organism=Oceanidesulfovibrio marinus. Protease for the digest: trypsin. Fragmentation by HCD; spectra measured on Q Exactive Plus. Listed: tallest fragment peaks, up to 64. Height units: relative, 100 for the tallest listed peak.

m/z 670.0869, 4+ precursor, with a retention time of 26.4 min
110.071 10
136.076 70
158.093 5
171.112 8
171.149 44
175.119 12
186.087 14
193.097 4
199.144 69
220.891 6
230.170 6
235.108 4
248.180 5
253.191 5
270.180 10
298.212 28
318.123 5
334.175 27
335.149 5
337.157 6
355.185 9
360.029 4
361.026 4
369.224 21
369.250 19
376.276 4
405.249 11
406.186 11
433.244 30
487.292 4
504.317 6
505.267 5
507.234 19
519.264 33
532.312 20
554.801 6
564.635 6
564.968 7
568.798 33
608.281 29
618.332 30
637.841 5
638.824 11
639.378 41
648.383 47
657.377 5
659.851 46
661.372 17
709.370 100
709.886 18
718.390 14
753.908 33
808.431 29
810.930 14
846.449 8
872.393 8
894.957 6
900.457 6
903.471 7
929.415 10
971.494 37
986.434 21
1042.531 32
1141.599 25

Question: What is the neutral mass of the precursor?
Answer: Evaluating 4 × (m/z − 1.00728) gives 2676.318 Da.

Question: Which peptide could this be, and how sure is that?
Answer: (+229.16)-AAGVEAGDHVVTVANAGGYTTTAC(+57.02)R (very high, 99%)

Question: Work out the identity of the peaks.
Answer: 175.119: y1; 335.149: y2; 406.186: y3; 507.234: y4; 608.281: y5; 872.393: y7; 929.415: y8; 986.434: y9; 657.377: b5; 900.457: b8; 519.264: b9++; 568.798: b10++; 618.332: b11++; 718.390: b13++; 753.908: b14++; 810.930: b15++; 846.449: b16++; 903.471: b18++; 158.093: y1-NH3; 318.123: y2-NH3; 659.851: b12-H2O++; 894.957: b18-NH3++; 171.112: internal-VA; 171.149: internal-VV-CO; 186.087: internal-AN; 199.144: internal-VV; 110.071: Imm-H; 136.076: Imm-Y; 230.170: intact tag

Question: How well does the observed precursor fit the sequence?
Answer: The error is +2.1 ppm relative to the theoretical m/z of 670.0855.